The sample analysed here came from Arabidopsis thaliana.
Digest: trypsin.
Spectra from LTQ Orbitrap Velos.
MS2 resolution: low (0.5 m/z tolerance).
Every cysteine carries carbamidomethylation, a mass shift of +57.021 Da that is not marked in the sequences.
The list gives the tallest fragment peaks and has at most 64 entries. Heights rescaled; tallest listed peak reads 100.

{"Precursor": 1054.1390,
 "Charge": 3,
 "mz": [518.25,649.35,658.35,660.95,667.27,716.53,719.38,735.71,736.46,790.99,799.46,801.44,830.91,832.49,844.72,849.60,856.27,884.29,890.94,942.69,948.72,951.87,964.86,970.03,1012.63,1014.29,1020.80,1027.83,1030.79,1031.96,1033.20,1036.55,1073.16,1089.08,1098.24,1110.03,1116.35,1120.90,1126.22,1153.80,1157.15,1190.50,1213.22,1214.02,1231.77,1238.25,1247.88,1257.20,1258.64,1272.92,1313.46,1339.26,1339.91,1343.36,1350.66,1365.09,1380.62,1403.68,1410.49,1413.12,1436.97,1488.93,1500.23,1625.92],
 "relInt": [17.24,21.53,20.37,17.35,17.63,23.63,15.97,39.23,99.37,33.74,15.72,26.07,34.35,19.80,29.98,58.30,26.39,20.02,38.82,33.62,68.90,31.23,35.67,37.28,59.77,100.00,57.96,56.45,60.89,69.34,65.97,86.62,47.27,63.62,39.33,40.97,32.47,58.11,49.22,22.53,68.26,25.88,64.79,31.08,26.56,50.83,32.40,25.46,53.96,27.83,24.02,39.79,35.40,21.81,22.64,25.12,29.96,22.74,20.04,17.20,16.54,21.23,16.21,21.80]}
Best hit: (+42.01)-M(+15.99)FFDAELSQMQTHVSDTSVVLSMDNNR (moderate) / (+42.01)-MFFDAELSQM(+15.99)QTHVSDTSVVLSMDNNR (very weak)
Measured neutral mass: 3159.395 Da
Annotation, assuming the first:
- 518.25: y4+
- 649.35: y5+
- 719.38: y6-NH3+ or y13++
- 736.46: y6+
- 799.46: b6+
- 832.49: y7-NH3+
- 849.60: y7+
- 948.72: y8+
- 951.87: y17++
- 1014.29: b17++
- 1213.22: b21++
- 1258.64: b10+
- 1272.92: y23-H2O++
- 1313.46: b23-H2O++
- 1339.26: y24++
- 1350.66: y12+
- 1413.12: y25++
- 1436.97: b25++